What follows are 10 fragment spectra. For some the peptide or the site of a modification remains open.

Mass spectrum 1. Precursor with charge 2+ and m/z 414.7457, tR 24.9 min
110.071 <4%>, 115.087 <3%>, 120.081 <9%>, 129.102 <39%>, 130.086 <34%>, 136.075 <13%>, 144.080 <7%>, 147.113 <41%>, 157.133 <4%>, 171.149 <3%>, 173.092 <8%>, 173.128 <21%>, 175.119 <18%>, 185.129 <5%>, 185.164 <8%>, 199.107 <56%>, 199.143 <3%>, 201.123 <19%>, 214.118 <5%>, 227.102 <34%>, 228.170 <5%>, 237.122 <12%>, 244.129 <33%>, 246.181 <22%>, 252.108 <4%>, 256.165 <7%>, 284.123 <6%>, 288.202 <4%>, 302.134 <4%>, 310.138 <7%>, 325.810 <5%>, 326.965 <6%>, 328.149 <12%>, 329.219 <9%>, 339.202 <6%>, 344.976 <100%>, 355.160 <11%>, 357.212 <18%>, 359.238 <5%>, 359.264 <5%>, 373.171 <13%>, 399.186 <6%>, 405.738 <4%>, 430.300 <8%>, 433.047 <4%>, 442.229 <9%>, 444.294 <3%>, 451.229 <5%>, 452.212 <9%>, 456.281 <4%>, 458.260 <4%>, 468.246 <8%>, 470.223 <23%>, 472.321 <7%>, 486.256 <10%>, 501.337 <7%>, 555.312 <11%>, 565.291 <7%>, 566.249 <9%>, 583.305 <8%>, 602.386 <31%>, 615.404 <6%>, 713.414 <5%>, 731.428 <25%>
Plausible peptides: {"PETAALVK": "confident"}
Modifications: none | Chemical formula: C37H65N9O12 | Theoretical neutral mass: 827.4753 Da | Matched intensity: 60% | Order not shown by the fragments: none
Peaks accounted for: 199.107 a2, 147.113 y1, 129.102 y1-H2O, 227.102 b2, 130.086 y1-NH3, 244.129 internal TAA, 602.386 y6, 731.428 y7, 470.223 b5, 246.181 y2, 357.212 y7-H2O 2+, 373.171 internal ETAA, 328.149 b3, 555.312 a6, 442.229 a5, 452.212 b5-H2O, 173.092 internal TA, 583.305 b6, 430.300 y4, 310.138 b3-H2O, 565.291 b6-H2O, 256.165 internal AAL, 501.337 y5, 284.123 internal ETA-H2O, 399.186 b4, 185.129 internal AL, 359.264 y3, 713.414 y7-H2O, 228.170 y2-H2O, 302.134 internal ETA, 405.738 p-H2O 2+, 157.133 internal AL-CO

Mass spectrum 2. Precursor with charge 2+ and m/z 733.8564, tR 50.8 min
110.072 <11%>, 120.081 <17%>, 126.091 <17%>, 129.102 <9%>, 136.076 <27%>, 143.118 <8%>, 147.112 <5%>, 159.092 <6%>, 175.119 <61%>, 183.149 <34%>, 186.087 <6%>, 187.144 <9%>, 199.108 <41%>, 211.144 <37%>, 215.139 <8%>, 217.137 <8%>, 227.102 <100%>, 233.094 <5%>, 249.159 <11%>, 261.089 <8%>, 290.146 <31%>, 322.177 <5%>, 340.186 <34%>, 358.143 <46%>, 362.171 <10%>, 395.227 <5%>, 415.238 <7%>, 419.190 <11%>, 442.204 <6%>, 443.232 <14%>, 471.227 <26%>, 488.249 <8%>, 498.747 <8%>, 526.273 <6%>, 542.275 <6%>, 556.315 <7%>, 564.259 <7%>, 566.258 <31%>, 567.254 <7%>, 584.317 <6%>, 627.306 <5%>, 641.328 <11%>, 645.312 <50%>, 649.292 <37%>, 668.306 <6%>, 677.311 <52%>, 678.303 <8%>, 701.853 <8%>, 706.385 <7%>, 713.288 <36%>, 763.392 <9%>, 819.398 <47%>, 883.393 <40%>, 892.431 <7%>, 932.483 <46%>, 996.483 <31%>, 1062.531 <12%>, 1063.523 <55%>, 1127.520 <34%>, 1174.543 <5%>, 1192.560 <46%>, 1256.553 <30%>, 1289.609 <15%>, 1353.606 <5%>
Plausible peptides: {"LPEMLK[+42.0106]M[+15.9949]FEDR": "fairly confident"}
Modifications: acetylation on K6 and oxidation on M7 | Chemical formula: C64H103N15O20S2 | Theoretical neutral mass: 1465.6945 Da | Matched intensity: 85% | Source protein: Glutathione S-transferase class-mu 26 kDa isozyme (P08515) | Protein's organism: Schistosoma japonicum | Order not shown by the fragments: none
Peaks accounted for: 227.102 internal PE, 175.119 y1, 1063.523 y8-CH4SO, 677.311 y10 2+, 645.312 y10-CH4SO 2+, 819.398 y6-CH4SO, 358.143 internal PEM, 1192.560 y9-CH4SO, 932.483 y7-CH4SO, 199.108 internal PE-CO, 883.393 y6, 649.292 y5-CH4SO, 211.144 b2, 713.288 y5, 340.186 b3, 1127.520 y8, 183.149 a2, 996.483 y7, 290.146 y2, 566.258 y4, 1256.553 y9, 471.227 b4, 120.081 imm(F), 126.091 imm(K(ac)-NH3), 1289.609 y10-CH4SO, 443.232 a4, 641.328 internal PEMLK[+42.0106], 419.190 y3, 701.853 p-CH4SO 2+, 143.118 imm(K(ac)), 261.089 internal EM, 498.747 y7 2+, 564.259 y8 2+, 556.315 a5, 415.238 internal MLK[+42.0106], 584.317 b5, 442.204 y6 2+, 668.306 y10-H2O 2+, 322.177 b3-H2O, 233.094 internal EM-CO, 1353.606 y10

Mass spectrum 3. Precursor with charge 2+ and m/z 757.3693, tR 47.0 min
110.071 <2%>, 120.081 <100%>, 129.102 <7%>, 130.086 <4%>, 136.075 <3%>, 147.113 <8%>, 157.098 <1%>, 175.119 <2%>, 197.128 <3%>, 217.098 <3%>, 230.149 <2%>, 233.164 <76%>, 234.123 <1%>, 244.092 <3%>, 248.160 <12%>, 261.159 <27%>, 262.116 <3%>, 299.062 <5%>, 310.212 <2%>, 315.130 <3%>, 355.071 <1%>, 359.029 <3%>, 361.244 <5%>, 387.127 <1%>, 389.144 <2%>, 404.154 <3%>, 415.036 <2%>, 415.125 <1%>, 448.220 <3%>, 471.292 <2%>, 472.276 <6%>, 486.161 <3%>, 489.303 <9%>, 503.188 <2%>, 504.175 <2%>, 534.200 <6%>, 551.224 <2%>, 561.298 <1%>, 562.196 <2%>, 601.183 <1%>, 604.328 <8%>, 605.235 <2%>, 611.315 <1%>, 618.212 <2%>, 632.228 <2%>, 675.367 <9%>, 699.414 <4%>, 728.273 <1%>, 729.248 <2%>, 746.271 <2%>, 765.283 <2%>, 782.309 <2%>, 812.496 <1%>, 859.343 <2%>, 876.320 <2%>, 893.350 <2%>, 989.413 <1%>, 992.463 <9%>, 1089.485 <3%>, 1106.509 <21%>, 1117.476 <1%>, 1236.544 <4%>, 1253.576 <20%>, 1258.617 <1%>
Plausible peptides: {"FLFNN[-17.0265]GYADQITK": "leaning", "FLFN[-17.0265]NGYADQITK": "doubtful"}
The peaks do not settle the modification site.
Peaks accounted for (best match): 120.081 imm(F), 233.164 a2, 261.159 b2, 1106.509 y10, 1253.576 y11, 248.160 y2, 675.367 y6, 992.463 y9, 489.303 y4, 604.328 y5, 147.113 y1, 129.102 y1-H2O, 472.276 y4-NH3, 361.244 y3, 130.086 y1-NH3, 1236.544 y11-NH3, 1089.485 y10-NH3, 136.075 imm(Y), 262.116 internal FN, 244.092 internal DQ, 315.130 internal ADQ, 471.292 y4-H2O, 230.149 y2-H2O, 389.144 internal N[-17.0265]GYA, 234.123 internal FN-CO

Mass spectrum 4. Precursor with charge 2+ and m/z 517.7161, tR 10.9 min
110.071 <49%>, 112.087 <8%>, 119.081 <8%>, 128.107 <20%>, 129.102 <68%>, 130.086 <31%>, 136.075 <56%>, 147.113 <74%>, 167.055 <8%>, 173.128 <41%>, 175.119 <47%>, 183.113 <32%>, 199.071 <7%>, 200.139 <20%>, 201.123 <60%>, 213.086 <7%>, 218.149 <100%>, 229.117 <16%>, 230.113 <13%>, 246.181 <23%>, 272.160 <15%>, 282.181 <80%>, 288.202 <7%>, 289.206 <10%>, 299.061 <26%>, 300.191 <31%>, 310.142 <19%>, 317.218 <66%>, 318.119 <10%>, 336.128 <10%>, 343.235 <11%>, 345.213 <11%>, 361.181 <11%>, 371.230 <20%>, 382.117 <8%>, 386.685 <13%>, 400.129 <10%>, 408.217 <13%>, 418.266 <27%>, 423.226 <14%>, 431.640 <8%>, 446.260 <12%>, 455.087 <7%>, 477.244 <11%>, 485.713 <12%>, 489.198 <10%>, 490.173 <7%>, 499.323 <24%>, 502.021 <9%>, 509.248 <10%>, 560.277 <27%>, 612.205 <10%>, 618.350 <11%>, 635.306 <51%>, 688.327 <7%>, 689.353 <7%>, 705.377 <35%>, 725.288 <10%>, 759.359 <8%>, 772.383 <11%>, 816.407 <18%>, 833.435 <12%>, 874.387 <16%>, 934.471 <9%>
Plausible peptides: {"M[+15.9949]DHPDLM[+31.9898]K": "fairly confident"}
Modifications: oxidation on M1 and dioxidation on M7 | Chemical formula: C41H67N11O16S2 | Theoretical neutral mass: 1033.4209 Da | Matched intensity: 27% | Order not shown by the fragments: M1-D2, P4-D5
Peaks accounted for: 147.113 y1, 129.102 y1-H2O, 635.306 y5, 110.071 imm(H), 130.086 y1-NH3, 310.142 y2, 423.226 y3, 386.685 y6 2+, 485.713 p-CH4SO 2+, 612.205 b5, 336.128 b3-CH4SO, 400.129 b3, 489.198 internal PDLM[+31.9898], 725.288 b6, 382.117 b3-H2O, 199.071 b2-CH4SO

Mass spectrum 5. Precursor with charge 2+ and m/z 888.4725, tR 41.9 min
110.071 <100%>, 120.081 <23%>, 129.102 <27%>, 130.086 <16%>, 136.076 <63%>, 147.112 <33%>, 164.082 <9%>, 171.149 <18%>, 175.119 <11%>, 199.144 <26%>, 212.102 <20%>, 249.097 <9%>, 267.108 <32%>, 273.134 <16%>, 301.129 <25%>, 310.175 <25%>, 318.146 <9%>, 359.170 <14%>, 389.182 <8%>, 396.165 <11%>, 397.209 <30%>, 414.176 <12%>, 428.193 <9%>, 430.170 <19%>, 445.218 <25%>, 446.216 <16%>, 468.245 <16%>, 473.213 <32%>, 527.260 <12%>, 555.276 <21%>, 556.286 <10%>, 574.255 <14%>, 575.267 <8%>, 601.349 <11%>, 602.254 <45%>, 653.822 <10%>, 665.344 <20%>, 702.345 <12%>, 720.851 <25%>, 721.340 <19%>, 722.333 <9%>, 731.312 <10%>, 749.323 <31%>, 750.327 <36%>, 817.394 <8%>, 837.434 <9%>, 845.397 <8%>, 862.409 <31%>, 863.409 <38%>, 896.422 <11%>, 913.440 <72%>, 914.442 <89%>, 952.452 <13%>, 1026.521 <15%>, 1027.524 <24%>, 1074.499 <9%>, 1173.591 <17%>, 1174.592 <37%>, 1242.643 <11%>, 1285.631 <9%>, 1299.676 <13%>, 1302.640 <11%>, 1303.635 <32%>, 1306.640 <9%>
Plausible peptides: {"VVLTGPSK[+42.0106]DATPM[+15.9949]FVR": "tentative"}
Peaks accounted for: 199.144 b2, 120.081 imm(F), 665.344 y5, 171.149 a2, 952.452 y8, 175.119 y1, 601.349 y5-CH4SO, 1242.643 y11-CH4SO, 653.822 y11 2+, 1306.640 y11, 837.434 y7

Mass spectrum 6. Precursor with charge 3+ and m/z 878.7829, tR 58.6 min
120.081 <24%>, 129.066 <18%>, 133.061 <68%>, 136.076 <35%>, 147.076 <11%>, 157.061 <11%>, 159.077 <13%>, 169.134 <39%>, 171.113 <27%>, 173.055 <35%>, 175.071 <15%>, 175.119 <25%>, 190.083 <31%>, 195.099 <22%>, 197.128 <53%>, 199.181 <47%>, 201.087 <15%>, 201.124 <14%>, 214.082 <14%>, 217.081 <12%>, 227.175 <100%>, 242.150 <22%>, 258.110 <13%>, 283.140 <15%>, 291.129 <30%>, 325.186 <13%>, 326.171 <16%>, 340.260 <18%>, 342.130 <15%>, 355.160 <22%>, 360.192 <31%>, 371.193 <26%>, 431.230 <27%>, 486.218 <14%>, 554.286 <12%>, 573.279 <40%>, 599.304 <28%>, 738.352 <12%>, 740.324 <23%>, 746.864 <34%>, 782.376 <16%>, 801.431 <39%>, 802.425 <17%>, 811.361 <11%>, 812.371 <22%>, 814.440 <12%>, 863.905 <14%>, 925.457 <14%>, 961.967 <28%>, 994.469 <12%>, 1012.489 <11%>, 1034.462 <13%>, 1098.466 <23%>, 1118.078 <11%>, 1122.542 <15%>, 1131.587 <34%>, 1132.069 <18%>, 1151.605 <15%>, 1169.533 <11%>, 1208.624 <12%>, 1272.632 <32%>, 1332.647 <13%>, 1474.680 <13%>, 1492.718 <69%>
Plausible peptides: {"LGAELDLPVYAPEDVNHPLW[+15.9949]VDR": "leaning", "LGAELDLPVYAPEDVNHP[+15.9949]LWVDR": "doubtful"}
The peaks do not settle the modification site.
Peaks accounted for (best match): 1492.718 y12, 573.279 y4-H2O, 801.431 y6, 136.076 imm(Y), 746.864 y12 2+, 360.192 internal PVY, 961.967 y16 2+, 599.304 b6, 431.230 internal PVYA, 171.113 b2, 371.193 b4, 175.119 y1, 242.150 b3, 326.171 internal DLP, 782.376 y13 2+, 1151.605 y9, 342.130 internal PED, 863.905 y14 2+, 258.110 internal GAE, 738.352 y12-NH3 2+

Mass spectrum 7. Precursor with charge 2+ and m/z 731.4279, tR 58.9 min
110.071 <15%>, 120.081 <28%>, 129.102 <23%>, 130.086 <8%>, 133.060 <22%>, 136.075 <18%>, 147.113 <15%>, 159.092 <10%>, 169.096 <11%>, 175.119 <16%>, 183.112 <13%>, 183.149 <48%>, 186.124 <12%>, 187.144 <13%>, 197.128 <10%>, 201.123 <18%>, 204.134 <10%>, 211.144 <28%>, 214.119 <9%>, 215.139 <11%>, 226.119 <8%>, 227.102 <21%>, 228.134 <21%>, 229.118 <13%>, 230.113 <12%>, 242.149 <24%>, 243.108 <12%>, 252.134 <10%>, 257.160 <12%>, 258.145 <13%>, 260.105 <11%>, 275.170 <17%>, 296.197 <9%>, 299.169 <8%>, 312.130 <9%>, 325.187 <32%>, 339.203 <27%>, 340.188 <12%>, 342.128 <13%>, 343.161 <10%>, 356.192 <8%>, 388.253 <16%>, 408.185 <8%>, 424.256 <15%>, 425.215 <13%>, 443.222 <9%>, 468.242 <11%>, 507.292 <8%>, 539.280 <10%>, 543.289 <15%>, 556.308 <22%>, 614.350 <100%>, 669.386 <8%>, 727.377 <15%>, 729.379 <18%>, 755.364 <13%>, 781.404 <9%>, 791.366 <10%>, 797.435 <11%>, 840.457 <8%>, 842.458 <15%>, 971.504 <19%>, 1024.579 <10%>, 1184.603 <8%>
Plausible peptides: {"PLQVALIGYGFVGK": "confident"}
Modifications: none | Chemical formula: C71H112N16O17 | Theoretical neutral mass: 1460.8391 Da | Matched intensity: 26% | Order not shown by the fragments: P1-L2, A5-L6, G8-Y9, G10-V12
Peaks accounted for: 183.149 a2, 120.081 imm(F), 211.144 b2, 339.203 b3, 129.102 y1-H2O, 136.075 imm(Y), 727.377 y7, 147.113 y1, 186.124 y2-H2O, 1024.579 y10, 204.134 y2, 299.169 internal QVA, 507.292 y5, 840.457 y8, 130.086 y1-NH3

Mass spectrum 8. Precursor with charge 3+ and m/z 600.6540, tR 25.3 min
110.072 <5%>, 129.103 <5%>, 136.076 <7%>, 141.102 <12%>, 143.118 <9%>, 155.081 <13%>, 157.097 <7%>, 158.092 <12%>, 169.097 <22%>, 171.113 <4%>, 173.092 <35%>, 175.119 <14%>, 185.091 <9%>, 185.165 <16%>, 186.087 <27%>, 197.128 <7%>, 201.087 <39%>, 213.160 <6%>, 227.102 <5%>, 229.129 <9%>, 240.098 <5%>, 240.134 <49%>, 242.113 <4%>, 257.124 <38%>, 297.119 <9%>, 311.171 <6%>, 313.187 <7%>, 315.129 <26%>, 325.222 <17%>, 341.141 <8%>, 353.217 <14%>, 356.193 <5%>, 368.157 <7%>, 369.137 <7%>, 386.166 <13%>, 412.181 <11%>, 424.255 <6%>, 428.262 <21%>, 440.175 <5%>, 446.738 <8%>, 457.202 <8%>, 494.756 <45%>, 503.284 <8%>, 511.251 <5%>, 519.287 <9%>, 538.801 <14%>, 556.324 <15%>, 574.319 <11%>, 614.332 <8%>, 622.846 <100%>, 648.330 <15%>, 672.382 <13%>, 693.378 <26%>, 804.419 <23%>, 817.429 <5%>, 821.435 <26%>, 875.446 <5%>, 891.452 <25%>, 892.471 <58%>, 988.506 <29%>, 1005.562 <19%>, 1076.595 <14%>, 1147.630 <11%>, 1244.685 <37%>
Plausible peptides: {"AENAAVPAAIAQHQGPVR": "confident"}
Modifications: none | Chemical formula: C77H126N26O24 | Theoretical neutral mass: 1798.9438 Da | Matched intensity: 77% | Order not shown by the fragments: A1-E2, G15-V17
Peaks accounted for: 622.846 y12 2+, 892.471 y8, 240.134 internal PAA, 201.087 b2, 257.124 internal NAA, 1244.685 y12, 173.092 a2, 186.087 internal NA, 315.129 b3, 821.435 y7, 693.378 y6, 891.452 b10-NH3, 169.097 internal PA, 428.262 y4, 1005.562 y9, 556.324 y5, 175.119 y1, 1076.595 y10, 538.801 y10 2+, 353.217 internal PAAI, 155.081 internal GP, 386.166 b4, 672.382 y13 2+, 141.102 internal PA-CO, 158.092 y1-NH3, 574.319 y11 2+, 1147.630 y11, 143.118 internal AV-CO, 297.119 b3-H2O, 614.332 y12-NH3 2+, 503.284 y9 2+, 446.738 y8 2+, 457.202 b5, 369.137 b4-NH3, 313.187 internal IAQ, 368.157 b4-H2O, 197.128 internal VP, 424.255 internal PAAIA, 110.072 imm(H), 440.175 b5-NH3, 875.446 y8-NH3, 356.193 internal NAAV, 171.113 internal AV

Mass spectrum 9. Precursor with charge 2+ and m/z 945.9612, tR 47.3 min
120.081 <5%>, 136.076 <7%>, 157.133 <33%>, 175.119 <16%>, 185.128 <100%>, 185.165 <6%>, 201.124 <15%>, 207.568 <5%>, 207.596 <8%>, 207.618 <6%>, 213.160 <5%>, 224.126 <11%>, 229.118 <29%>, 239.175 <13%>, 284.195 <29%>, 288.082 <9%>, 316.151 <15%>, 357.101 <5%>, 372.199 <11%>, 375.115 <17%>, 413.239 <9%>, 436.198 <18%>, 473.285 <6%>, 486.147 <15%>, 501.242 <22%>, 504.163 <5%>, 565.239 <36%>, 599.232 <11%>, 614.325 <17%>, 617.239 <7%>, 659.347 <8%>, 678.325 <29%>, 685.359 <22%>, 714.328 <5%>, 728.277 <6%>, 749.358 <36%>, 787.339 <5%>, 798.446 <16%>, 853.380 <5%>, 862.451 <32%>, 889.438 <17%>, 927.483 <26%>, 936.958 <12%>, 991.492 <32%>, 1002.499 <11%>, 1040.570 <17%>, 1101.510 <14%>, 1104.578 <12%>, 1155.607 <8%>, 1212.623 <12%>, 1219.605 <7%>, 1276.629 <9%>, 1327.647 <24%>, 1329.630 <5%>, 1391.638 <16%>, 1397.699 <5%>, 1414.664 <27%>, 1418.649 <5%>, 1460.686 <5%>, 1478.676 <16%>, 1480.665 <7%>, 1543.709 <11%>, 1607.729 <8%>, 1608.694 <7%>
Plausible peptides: {"ALVESN[+0.9840]GDIELAIENM[+15.9949]R": "confident"}
Modifications: deamidation on N6 and oxidation on M16 | Chemical formula: C78H131N21O31S | Theoretical neutral mass: 1889.9041 Da | Matched intensity: 76% | Order not shown by the fragments: A1-L2, N15-M16
Peaks accounted for: 185.128 b2, 749.358 y6, 565.239 y4, 157.133 a2, 991.492 y8, 862.451 y7, 284.195 b3, 229.118 internal VE, 678.325 y5, 927.483 y8-CH4SO, 1327.647 y12-CH4SO, 501.242 y4-CH4SO, 685.359 y6-CH4SO, 436.198 y3, 614.325 y5-CH4SO, 1040.570 y9-CH4SO, 375.115 internal SN[+0.9840]GD, 1391.638 y12, 798.446 y7-CH4SO, 175.119 y1, 1478.676 y13, 201.124 internal VE-CO, 316.151 internal VES, 1104.578 y9, 936.958 p-H2O 2+, 1212.623 y11-CH4SO, 372.199 y3-CH4SO, 413.239 b4, 1276.629 y11, 288.082 internal N[+0.9840]GD, 1607.729 y14, 1155.607 y10-CH4SO, 1219.605 y10, 185.165 internal LV-CO, 213.160 internal LV, 1460.686 y13-H2O, 787.339 b8

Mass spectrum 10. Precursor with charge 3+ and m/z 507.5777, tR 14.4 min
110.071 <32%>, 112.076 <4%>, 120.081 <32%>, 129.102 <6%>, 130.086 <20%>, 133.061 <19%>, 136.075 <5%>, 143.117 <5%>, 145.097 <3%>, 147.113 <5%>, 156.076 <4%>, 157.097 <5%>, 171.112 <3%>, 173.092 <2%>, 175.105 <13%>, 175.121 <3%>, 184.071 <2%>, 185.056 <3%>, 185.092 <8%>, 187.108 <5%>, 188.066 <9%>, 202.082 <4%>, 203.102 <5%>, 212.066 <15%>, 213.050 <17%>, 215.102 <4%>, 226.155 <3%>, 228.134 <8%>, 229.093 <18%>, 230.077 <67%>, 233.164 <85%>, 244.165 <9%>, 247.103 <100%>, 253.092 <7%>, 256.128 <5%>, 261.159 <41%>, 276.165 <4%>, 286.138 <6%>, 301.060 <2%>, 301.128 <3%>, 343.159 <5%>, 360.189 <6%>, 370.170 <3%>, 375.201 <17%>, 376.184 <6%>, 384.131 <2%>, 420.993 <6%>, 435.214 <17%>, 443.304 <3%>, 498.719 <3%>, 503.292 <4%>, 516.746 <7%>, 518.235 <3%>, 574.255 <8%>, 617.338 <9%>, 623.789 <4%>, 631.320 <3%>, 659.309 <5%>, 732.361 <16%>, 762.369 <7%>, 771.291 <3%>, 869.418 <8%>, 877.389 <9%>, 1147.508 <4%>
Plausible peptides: {"TTAVDYHDNGATVR via the M+1 peak": "confident"}
Modifications: none | Chemical formula: C63H98N20O24 | Theoretical neutral mass: 1518.7063 Da | Matched intensity: 21% | Order not shown by the fragments: G10-V13
Peaks accounted for: 110.071 imm(H), 435.214 y8 2+, 732.361 y7, 175.105 a2, 617.338 y6, 869.418 y8, 185.092 b2-H2O, 574.255 y10 2+, 516.746 y9 2+, 286.138 internal AVD, 136.075 imm(Y), 659.309 y12 2+, 203.102 b2, 256.128 b3-H2O, 623.789 y11 2+, 1147.508 y10, 503.292 y5, 175.121 y1

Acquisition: Cleaved with trypsin. Mass spectrometer: Q Exactive. Fragmentation method: HCD.